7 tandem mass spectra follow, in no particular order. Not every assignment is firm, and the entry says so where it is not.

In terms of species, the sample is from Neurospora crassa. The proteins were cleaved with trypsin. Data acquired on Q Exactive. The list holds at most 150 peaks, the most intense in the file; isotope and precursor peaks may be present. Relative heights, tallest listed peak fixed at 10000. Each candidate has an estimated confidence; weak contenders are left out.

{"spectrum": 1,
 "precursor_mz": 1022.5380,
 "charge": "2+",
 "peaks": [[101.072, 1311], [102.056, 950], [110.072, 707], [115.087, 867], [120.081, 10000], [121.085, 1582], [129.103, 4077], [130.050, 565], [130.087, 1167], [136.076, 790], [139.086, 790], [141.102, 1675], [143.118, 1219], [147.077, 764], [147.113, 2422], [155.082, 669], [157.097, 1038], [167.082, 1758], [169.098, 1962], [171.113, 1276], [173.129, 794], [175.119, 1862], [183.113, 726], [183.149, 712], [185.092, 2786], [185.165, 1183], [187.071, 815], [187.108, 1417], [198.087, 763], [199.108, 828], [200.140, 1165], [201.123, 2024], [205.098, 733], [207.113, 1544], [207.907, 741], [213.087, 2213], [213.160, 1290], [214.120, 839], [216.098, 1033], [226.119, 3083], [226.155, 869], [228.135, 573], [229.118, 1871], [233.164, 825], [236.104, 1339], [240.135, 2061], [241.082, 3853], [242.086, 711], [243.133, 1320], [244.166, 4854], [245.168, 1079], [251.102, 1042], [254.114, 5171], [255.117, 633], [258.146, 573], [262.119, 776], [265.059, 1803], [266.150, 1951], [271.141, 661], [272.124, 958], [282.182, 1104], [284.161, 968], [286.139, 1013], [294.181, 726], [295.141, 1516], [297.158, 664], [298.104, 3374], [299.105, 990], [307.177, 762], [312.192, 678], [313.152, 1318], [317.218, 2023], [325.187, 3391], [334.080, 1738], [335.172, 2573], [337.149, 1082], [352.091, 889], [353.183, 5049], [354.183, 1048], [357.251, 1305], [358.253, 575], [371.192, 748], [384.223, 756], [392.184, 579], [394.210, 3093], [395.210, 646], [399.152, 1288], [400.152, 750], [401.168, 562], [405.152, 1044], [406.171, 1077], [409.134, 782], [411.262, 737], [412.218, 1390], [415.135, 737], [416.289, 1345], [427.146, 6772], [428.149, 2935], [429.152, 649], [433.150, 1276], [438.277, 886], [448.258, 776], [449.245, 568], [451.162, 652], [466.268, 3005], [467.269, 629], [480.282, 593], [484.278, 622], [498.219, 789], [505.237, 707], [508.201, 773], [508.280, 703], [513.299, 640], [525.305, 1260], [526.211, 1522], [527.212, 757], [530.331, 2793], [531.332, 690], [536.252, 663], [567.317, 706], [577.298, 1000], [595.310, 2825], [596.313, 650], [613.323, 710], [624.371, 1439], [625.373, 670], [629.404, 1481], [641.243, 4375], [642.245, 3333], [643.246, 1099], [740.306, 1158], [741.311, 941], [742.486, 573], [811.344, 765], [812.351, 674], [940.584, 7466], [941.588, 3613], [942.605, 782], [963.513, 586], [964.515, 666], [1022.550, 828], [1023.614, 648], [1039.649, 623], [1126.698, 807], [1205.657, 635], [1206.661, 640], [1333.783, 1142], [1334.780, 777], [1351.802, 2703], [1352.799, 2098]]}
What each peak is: 940.584 y9, 254.114 b3-H3PO4, 353.183 b4-H3PO4, 129.103 y1-H2O, 941.588 y9 isotope, 466.268 b5-H3PO4, 595.310 b6-H3PO4, 530.331 y5, 1351.802 y13, 147.113 y1, 1352.799 y13 isotope, 317.218 y3, 266.150 internal PSV-H2O, 265.059 b2, 167.082 b2-H3PO4, 334.080 b3-H2O, 295.141 internal PQS-H2O, 629.404 y6, 624.371 internal PTLVNV, 412.218 internal PQSV, 416.289 y4, 313.152 internal PQS, 101.072 immonium Q, 433.150 b4-H2O, 525.305 internal PTLVN, 130.087 y1-NH3, 1333.783 y13-H2O, 354.183 b4-H3PO4 isotope, 284.161 internal PSV, 102.056 immonium E, 352.091 b3, 1126.698 y11, 1334.780 y13-H2O isotope, 384.223 internal NVGL, 411.262 internal VPTL, 294.181 internal PTL-H2O, 531.332 y5 isotope, 312.192 internal PTL, 625.373 internal PTLVNV isotope, 271.141 internal NVG, 451.162 b4, 596.313 b6-H3PO4 isotope, 513.299 y5-NH3, 255.117 b3-H3PO4 isotope, 467.269 b5-H3PO4 isotope, 1039.649 y10, 742.486 y7
First choice: S(+79.97)PSVLEPQSVPTLVNVGLK - 98%

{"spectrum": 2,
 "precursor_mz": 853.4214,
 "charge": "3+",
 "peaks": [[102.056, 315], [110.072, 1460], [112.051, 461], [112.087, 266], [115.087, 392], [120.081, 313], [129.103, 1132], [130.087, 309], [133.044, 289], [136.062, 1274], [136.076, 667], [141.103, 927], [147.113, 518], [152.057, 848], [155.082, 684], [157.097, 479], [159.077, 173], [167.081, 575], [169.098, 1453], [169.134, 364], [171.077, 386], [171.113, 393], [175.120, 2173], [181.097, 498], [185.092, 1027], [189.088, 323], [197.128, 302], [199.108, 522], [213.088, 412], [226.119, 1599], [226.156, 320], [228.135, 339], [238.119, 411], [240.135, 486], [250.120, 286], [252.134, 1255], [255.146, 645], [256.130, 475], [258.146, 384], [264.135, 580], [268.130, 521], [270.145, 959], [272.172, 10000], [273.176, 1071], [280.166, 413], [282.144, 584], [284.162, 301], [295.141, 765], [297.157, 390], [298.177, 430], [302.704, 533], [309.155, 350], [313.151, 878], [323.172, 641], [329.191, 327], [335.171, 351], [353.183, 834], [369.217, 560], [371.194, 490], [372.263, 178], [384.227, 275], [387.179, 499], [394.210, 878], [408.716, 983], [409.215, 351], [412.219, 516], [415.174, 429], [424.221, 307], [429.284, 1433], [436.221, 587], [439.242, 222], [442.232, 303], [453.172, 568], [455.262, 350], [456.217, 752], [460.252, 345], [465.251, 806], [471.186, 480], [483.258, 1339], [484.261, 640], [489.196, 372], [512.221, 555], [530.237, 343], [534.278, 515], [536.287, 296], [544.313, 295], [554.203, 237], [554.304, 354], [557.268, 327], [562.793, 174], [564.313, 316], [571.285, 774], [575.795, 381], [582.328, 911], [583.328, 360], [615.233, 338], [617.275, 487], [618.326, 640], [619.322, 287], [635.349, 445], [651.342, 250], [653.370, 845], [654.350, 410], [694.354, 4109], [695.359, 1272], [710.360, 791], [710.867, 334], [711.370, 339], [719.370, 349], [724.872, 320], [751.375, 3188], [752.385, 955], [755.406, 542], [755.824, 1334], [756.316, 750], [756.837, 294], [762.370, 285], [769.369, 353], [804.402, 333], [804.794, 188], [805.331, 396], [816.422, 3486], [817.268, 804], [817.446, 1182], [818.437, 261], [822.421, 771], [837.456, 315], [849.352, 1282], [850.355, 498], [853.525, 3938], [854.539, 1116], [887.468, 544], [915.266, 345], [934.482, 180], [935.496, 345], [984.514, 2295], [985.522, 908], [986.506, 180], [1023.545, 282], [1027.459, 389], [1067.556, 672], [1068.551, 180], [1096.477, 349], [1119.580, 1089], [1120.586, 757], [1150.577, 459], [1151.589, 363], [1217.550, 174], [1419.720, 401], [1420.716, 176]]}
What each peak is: 272.172 y2, 816.422 y8, 984.514 y10, 175.120 y1, 226.119 b3, 483.258 b6, 252.134 internal APT-H2O, 273.176 y2 isotope, 408.716 y8++, 270.145 internal APT, 582.328 b7, 985.522 y10 isotope, 313.151 b4, 394.210 b5-H2O, 653.370 b8, 465.251 b6-H2O, 295.141 b4-H2O, 155.082 b2, 1067.556 y11-H3PO4, 255.146 y2-NH3, 484.261 b6 isotope, 618.326 y6, 369.217 internal VAPT, 887.468 y9, 412.219 b5, 534.278 y11-H3PO4++, 371.194 internal APTT, 240.135 internal APA, 635.349 b8-H2O, 258.146 internal ASV, 583.328 b7 isotope, 409.215 y8++ isotope, 455.262 a6, 719.370 y7, 460.252 y4, 564.313 b7-H2O, 1023.545 b12, 384.227 a5, 112.087 immonium R-NH3, 1068.551 y11-H3PO4 isotope
First choice: PGASVAVAPTTAPATTT(+79.97)PAPTSASTPR - 90%

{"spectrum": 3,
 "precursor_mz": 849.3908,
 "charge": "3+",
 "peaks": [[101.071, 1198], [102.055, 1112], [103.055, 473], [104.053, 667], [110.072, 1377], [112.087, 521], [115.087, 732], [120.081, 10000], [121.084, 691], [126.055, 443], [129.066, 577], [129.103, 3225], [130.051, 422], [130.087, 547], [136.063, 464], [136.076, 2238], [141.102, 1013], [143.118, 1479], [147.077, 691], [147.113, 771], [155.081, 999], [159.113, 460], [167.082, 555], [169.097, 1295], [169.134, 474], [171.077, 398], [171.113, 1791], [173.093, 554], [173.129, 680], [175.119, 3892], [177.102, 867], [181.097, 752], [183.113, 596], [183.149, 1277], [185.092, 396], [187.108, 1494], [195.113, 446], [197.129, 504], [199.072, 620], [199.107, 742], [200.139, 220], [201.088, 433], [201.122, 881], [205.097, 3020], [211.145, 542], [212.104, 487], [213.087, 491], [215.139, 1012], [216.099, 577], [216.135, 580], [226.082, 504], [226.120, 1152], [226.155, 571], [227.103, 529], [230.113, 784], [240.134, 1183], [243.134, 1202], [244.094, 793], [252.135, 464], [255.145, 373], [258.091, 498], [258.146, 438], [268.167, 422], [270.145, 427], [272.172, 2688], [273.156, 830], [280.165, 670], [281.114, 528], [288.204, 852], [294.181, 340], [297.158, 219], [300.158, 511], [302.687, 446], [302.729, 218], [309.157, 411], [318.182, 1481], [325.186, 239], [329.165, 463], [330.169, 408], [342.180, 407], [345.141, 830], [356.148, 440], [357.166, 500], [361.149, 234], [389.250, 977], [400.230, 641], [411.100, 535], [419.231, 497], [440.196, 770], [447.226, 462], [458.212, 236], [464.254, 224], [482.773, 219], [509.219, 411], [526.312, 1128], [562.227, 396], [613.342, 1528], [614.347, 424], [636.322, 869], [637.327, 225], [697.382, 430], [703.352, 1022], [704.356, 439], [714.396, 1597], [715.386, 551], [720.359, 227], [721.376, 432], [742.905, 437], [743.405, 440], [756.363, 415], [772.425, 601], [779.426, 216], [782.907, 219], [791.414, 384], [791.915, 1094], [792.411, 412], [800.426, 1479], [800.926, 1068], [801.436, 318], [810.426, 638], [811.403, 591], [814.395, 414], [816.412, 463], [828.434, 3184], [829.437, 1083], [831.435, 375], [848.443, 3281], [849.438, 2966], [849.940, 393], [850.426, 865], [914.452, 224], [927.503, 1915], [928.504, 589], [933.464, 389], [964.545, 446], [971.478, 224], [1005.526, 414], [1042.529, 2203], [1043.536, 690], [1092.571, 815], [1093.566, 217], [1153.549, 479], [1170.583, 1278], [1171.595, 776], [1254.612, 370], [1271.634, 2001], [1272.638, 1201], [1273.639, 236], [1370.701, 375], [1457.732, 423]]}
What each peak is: 120.081 immonium F, 175.119 y1, 828.434 y7, 205.097 b2, 1042.529 y9, 1271.634 y11, 927.503 y8, 171.113 internal GL, 714.396 y6, 613.342 y5, 187.108 internal SV, 318.182 b3, 143.118 internal GL-CO, 110.072 immonium H, 169.097 internal SV-H2O, 1170.583 y10, 243.134 internal LE, 1272.638 y11 isotope, 101.071 immonium Q, 526.312 y4, 102.055 immonium E, 829.437 y7 isotope, 215.139 internal TL, 389.250 y3, 201.122 internal VT, 636.322 y11++, 177.102 a2, 288.204 y2, 345.141 internal TQD, 244.094 internal QD, 230.113 internal TQ, 1171.595 y10 isotope, 121.084 immonium F isotope, 1043.536 y9 isotope, 173.129 internal VT-CO, 104.053 immonium M, 810.426 y7-H2O, 183.113 internal VT-H2O, 811.403 y7-NH3, 928.504 y8 isotope, 216.099 internal NT, 112.087 immonium R-NH3, 300.158 internal GLE, 197.129 internal TL-H2O, 419.231 a4, 212.104 internal TQ-H2O, 1153.549 y10-NH3, 447.226 b4, 159.113 internal SV-CO, 614.347 y5 isotope, 1457.732 y13, 814.395 y15-H2O++, 330.169 internal LES, 1370.701 y12, 255.145 y4-NH3++, 1254.612 y11-NH3, 1273.639 y11 2nd isotope, 720.359 y13-H2O++, 464.254 y8++, 914.452 y17-H3PO4++
First choice: FGLESSS(+79.97)LGMSVTQDVNTSHTLR - 35%; FGLESS(+79.97)SLGMSVTQDVNTSHTLR - 30%; FGLES(+79.97)SSLGMSVTQDVNTSHTLR - 20%; FGLESSSLGMS(+79.97)VTQDVNTSHTLR - 5%
The doubt is over which residue is modified.

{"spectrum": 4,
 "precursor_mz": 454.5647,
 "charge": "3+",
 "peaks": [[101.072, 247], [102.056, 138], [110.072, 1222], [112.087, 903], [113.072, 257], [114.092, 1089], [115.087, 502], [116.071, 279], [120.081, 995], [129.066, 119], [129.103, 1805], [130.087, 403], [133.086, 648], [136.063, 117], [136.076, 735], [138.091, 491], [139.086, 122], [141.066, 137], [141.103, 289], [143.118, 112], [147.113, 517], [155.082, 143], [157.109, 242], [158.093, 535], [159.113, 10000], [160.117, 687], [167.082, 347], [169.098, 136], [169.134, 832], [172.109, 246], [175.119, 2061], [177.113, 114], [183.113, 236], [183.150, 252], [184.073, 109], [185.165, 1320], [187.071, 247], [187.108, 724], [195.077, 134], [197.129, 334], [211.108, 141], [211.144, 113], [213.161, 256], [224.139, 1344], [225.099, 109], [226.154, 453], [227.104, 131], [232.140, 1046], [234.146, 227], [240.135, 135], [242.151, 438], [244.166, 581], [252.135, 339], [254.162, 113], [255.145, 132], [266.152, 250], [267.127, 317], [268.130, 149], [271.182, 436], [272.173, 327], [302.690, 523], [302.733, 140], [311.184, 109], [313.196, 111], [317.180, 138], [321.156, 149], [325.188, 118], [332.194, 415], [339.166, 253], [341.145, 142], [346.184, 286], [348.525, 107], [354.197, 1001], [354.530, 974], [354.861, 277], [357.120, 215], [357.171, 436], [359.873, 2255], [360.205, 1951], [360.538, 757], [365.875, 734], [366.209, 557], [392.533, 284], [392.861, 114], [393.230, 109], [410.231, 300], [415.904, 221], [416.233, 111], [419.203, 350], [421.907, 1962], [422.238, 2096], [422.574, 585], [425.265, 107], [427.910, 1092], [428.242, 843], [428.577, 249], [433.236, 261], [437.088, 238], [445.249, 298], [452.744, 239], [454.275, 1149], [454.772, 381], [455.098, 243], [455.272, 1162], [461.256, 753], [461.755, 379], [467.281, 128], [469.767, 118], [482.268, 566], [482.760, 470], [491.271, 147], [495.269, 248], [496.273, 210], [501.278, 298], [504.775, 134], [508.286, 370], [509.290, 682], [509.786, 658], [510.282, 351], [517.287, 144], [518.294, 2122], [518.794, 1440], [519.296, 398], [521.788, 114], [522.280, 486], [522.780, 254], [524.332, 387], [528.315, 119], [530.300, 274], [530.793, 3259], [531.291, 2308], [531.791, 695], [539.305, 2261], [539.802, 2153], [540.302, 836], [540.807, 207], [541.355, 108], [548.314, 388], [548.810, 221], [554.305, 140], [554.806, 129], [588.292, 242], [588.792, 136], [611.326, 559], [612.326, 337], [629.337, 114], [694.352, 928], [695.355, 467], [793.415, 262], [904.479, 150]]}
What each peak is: 159.113 a2, 539.305 y10-H3PO4++, 539.802 y10-H3PO4++ isotope, 422.238 prec-H3PO4+++ isotope, 175.119 y1, 421.907 prec-H3PO4+++, 232.140 y2, 112.087 immonium R-NH3, 540.302 y10-H3PO4++ 2nd isotope, 187.108 b2, 160.117 a2 isotope, 422.574 prec-H3PO4+++ 2nd isotope, 611.326 y6-H3PO4, 158.093 y1-NH3, 612.326 y6-H3PO4 isotope, 410.231 b8-H3PO4++, 445.249 y4, 346.184 y3, 392.533 y10+++, 266.152 b3-H2O, 157.109 y1-H2O, 588.292 y10++, 540.807 y10-H3PO4++ 3rd isotope, 588.792 y10++ isotope, 169.098 b2-H2O, 467.281 internal PGRR, 311.184 internal PGR
First choice: SVPGRRPS(+79.97)VNGR - 99%

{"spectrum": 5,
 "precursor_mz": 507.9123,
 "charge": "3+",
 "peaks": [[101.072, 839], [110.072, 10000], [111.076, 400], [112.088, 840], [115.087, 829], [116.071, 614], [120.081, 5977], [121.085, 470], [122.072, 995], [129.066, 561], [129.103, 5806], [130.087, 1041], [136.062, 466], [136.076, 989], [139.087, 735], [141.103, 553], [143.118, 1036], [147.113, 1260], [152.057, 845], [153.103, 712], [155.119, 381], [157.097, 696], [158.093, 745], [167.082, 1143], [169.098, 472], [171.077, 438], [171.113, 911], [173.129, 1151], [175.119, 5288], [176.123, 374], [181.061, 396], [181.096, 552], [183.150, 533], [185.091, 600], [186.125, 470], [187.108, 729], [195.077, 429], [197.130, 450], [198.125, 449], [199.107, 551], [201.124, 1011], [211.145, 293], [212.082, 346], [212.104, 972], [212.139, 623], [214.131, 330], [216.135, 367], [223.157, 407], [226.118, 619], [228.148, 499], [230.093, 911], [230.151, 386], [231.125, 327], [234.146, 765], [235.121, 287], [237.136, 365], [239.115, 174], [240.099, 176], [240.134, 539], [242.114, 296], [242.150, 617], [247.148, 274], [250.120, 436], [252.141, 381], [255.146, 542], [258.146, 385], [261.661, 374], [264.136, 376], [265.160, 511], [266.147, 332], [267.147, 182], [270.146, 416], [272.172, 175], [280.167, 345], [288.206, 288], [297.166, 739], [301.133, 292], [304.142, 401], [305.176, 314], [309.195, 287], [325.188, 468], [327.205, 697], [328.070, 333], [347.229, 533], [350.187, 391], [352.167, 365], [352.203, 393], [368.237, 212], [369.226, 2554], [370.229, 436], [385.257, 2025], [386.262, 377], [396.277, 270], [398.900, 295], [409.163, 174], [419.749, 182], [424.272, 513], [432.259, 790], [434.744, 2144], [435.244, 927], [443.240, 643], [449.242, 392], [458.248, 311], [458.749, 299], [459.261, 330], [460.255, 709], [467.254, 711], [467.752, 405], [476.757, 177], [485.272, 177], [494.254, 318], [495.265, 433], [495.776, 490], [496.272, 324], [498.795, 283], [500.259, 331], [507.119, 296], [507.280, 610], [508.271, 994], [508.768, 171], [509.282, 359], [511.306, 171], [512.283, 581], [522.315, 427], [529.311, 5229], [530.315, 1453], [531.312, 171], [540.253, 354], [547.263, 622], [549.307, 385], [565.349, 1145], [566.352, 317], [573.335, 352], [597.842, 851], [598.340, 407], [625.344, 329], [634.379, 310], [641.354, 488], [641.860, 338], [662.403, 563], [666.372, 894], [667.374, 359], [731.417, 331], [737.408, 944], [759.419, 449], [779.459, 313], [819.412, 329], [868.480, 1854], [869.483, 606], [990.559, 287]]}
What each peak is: 110.072 immonium H, 175.119 y1, 385.257 y3, 737.408 y7, 112.088 immonium R-NH3, 158.093 y1-NH3, 255.146 b3-H3PO4, 169.098 b2-NH3, 186.125 b2, 522.315 y4, 111.076 immonium H isotope, 386.262 y3 isotope, 261.661 y4++, 176.123 y1 isotope, 288.206 y2
First choice: KGS(+79.97)VM(+15.99)SVGSAHPLR - 60%; KGSVM(+15.99)S(+79.97)VGSAHPLR - 30%
The doubt is over which residue is modified.

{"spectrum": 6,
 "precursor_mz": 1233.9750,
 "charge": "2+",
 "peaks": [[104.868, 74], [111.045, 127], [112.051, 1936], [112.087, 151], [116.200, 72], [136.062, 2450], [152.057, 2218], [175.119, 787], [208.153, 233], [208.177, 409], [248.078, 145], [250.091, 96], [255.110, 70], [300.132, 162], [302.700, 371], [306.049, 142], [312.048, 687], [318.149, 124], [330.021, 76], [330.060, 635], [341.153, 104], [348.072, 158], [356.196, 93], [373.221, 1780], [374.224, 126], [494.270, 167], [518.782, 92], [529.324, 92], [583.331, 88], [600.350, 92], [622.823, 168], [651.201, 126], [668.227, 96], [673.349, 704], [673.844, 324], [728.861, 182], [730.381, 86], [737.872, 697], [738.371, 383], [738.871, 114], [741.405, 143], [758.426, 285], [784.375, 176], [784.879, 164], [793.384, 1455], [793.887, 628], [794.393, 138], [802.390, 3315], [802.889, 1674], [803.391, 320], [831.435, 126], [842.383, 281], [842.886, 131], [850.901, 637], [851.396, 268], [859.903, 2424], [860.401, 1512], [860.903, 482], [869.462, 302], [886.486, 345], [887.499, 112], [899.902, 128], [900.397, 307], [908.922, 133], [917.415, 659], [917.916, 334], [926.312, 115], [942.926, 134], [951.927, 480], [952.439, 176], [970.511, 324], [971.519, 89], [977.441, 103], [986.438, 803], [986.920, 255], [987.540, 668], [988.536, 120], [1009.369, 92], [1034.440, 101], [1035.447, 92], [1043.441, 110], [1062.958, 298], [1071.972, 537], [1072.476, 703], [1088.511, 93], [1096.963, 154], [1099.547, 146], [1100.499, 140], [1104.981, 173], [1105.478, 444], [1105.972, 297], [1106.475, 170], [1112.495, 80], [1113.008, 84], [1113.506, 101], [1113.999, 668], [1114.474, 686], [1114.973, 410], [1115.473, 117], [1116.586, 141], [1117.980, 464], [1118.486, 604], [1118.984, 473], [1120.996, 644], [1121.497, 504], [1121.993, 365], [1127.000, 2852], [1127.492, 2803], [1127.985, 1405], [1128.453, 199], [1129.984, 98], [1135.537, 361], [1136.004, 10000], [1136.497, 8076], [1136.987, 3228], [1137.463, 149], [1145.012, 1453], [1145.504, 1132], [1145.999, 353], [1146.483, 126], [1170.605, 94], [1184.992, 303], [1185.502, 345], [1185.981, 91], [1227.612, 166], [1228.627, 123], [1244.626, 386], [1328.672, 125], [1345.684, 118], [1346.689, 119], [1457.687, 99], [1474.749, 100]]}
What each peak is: 802.390 y16++, 859.903 y17++, 373.221 y3, 802.889 y16++ isotope, 860.401 y17++ isotope, 793.384 y16-H2O++, 175.119 y1, 673.349 y14++, 737.872 y15++, 987.540 y10, 917.415 y18++, 850.901 y17-H2O++, 793.887 y16-H2O++ isotope, 860.903 y17++ 2nd isotope, 951.927 y19-H3PO4++, 1244.626 y13, 738.371 y15++ isotope, 1185.502 prec-H3PO4++ isotope, 886.486 y9, 917.916 y18++ isotope, 970.511 y10-NH3, 803.391 y16++ 2nd isotope, 1184.992 prec-H3PO4++, 869.462 y9-NH3, 758.426 y7, 851.396 y17-H2O++ isotope, 728.861 y15-H2O++, 622.823 y13++, 1227.612 y13-NH3, 300.132 b4, 112.087 immonium R-NH3, 1099.547 y11-NH3, 741.405 y7-NH3, 1116.586 y11, 794.393 y16-H2O++ 2nd isotope, 374.224 y3 isotope, 1328.672 y14-NH3, 988.536 y10 isotope, 1346.689 y14 isotope, 1345.684 y14, 738.871 y15++ 2nd isotope, 1474.749 y15, 1457.687 y15-NH3, 1170.605 y12-NH3, 356.196 y3-NH3, 600.350 y5, 529.324 y4, 971.519 y10-NH3 isotope, 583.331 y5-NH3
First choice: AGGNS(+79.97)S(+79.97)DDEETGAETGAGTARPTR - 99%

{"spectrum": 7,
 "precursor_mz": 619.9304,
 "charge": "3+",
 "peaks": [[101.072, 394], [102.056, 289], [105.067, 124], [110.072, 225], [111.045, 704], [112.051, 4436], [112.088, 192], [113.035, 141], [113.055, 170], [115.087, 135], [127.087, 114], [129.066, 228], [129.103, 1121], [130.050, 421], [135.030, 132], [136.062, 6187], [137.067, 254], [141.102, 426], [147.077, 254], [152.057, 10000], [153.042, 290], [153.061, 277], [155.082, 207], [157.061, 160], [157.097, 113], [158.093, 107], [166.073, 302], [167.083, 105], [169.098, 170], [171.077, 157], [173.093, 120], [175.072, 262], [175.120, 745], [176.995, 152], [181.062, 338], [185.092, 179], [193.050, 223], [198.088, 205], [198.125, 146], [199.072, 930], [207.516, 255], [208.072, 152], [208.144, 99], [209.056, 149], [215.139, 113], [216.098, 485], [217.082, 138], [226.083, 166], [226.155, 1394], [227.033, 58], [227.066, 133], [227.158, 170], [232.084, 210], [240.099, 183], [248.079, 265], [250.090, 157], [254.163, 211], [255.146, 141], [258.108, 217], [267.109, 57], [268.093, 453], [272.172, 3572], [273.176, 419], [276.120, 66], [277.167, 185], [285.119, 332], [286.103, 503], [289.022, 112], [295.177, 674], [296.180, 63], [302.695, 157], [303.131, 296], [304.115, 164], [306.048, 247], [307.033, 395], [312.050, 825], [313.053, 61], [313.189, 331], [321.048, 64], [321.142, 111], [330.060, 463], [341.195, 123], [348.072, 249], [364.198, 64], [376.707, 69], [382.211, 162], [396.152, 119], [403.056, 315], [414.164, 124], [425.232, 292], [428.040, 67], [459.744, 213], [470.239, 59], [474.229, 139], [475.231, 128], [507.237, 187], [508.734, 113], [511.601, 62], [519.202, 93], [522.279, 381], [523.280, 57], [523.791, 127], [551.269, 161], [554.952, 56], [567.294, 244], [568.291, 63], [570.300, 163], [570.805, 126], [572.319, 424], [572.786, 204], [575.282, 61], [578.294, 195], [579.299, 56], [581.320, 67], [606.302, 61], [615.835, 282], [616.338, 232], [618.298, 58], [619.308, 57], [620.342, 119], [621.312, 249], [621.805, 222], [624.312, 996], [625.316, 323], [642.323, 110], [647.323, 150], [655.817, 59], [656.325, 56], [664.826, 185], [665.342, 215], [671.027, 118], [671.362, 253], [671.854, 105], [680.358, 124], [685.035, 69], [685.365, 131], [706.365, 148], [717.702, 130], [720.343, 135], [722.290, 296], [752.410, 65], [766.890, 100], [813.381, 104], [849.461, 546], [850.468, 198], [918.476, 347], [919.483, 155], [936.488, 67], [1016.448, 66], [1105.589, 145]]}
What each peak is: 272.172 y2, 624.312 y6-H3PO4, 199.072 b2-H2O, 175.120 y1, 849.461 y8-H3PO4, 286.103 b3-H2O, 130.050 b1, 273.176 y2 isotope, 101.072 immonium Q, 625.316 y6-H3PO4 isotope, 722.290 y6, 425.232 y8-H3PO4++, 102.056 a1, 567.294 y5-H3PO4, 254.163 y2-H2O, 572.786 y10-H3PO4++, 850.468 y8-H3PO4 isotope, 112.088 immonium R-NH3, 664.826 y12-H3PO4++, 304.115 b3, 255.146 y2-NH3, 474.229 y8++, 217.082 b2, 414.164 b4-H2O, 341.195 y3-H3PO4, 508.734 y9-H3PO4++, 158.093 y1-NH3, 813.381 b8-H3PO4, 519.202 b5, 376.707 y7-H3PO4++, 1016.448 y9-H3PO4, 276.120 a3, 752.410 y7-H3PO4, 470.239 y4-H3PO4
First choice: (+42.01)-SSSQSPKS(+79.97)PKGPES(+79.97)PR - 99%